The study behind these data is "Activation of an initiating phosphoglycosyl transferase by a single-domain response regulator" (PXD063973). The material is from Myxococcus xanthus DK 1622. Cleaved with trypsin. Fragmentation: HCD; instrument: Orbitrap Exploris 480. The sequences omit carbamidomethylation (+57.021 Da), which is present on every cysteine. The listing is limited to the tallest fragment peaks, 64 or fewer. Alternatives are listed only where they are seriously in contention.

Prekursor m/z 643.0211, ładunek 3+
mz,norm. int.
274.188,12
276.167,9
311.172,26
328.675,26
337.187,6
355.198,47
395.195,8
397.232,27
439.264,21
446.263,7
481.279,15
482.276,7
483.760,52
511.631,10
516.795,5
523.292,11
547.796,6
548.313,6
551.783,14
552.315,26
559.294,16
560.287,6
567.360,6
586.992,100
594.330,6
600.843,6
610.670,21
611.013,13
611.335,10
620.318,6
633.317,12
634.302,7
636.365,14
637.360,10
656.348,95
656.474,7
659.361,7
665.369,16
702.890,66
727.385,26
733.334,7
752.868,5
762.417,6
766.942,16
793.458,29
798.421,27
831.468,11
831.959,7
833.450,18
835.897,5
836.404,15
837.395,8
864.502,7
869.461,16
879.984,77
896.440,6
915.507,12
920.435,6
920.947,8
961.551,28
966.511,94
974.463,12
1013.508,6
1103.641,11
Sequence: PAPEKPAAAKPAAAPAQAGGR (confidence 0.99)
Error: -1.1 ppm; Backbone bonds with an ion: 13 of 20; Protein match: Acetyltransferase component of pyruvate dehydrogenase complex (pdhC, Q1D8Y6); Position in protein: 219-239; Protein's organism: Myxococcus xanthus; Measured neutral mass: 1926.041 Da; Specificity: one end was not made by the enzyme
Peak labels:
* 586.99 = y19^3
* 656.35 = y7
* 966.51 = y11
* 879.98 = y19^2
* 702.89 = y16^2
* 483.76 = y11^2
* 355.20 = int(PEK)
* 961.55 = b10
* 798.42 = y9
* 727.39 = y8
* 328.68 = y7^2
* 311.17 = int(PAAA)
* 439.26 = int(PAAAK)
* 610.67 = y20^3
* 833.45 = b9
* 766.94 = y17^2
* 559.29 = y6
* 869.46 = y10
* 481.28 = b10^2
* 636.37 = b14^2
* 915.51 = y20^2
* 523.29 = b5
* 831.47 = y18^2
* 395.20 = b4
* 600.84 = b13^2
* 594.33 = int(PEKPAA)
* 762.42 = b8
* 337.19 = b7-H2O^2